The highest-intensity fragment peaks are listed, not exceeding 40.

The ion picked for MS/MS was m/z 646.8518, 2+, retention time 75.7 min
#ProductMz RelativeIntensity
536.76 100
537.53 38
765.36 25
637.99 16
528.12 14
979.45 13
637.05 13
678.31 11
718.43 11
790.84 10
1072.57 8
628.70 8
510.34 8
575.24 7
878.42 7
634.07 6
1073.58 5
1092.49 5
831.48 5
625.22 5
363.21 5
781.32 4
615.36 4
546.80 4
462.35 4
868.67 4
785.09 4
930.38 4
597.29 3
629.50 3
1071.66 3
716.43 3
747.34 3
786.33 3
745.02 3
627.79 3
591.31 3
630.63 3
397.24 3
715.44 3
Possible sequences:
1) SLITISSEVDTK: firm
Mods: none
Monoisotopic mass: 1291.6871 Da
Bond coverage: 8 of 11
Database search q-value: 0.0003
Order taken from the database: S1-L2, D10-K12
Annotated peaks: 765.36 [y(7)]; 637.99 [prec-H2O 2+]; 979.45 [y(9)]; 678.31 [y(6)]; 510.34 [b(5)-H2O]; 878.42 [y(8)]; 1092.49 [y(10)]; 831.48 [b(8)]; 363.21 [y(3)]; 615.36 [b(6)]; 546.80 [y(10) 2+]; 462.35 [y(4)]; 930.38 [b(9)]; 597.29 [b(6)-H2O]; 747.34 [y(7)-H2O]; 591.31 [y(5)]; 397.24 [b(4)-H2O]

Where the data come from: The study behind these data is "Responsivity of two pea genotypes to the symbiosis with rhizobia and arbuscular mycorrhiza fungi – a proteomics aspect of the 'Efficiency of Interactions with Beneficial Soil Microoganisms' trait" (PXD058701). Source organism: Lathyrus oleraceus. The study compares root proteome responses of a highly symbiotically responsive pea genotype (k-8274) and a low-responsive genotype (k-3358) grown in non-sterile soil. Plants were left uninoculated, given mineral nitrogen, inoculated with rhizobia, or co-inoculated with rhizobia and arbuscular mycorrhizal fungi, and roots were harvested after four weeks. This deposit holds only a subset of runs (control and rhizobia plus AMF). The sample: strain: k-3358 (low responsive); material: root; treatment: non-inoculated control; time: 4 weeks growth; medium: non-sterile soil. Digested with trypsin. Instrument: LTQ Orbitrap; fragmentation: CID. Low-resolution MS/MS; allow 0.5 m/z on fragment masses.